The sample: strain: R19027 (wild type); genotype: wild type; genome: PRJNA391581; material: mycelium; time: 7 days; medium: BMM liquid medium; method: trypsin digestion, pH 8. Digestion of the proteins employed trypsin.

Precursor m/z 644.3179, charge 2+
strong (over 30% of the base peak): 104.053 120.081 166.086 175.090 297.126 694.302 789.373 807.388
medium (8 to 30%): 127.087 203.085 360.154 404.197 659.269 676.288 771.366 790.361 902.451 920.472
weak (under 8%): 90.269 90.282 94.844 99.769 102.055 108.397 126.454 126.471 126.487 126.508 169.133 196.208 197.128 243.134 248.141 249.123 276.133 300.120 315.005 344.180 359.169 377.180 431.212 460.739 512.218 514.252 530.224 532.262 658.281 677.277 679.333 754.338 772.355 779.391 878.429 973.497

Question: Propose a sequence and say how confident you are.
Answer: QFTSTELIAMF (almost certain, 99%)

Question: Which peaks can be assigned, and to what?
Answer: 102.055 imm(E), 104.053 imm(M), 120.081 imm(F), 166.086 y1, 175.090 internal-AM-CO, 203.085 internal-AM, 243.134 internal-EL, 248.141 a2, 249.123 internal-FT, 276.133 b2, 297.126 y2, 344.180 internal-TEL, 359.169 b3-H2O, 360.154 b3-NH3, 377.180 b3, 431.212 internal-STEL, 676.288 b6-H2O, 677.277 b6-NH3, 694.302 b6, 779.391 a7, 789.373 b7-H2O, 790.361 b7-NH3, 807.388 b7, 902.451 b8-H2O, 920.472 b8, 973.497 b9-H2O

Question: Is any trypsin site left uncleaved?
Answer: No missed cleavages.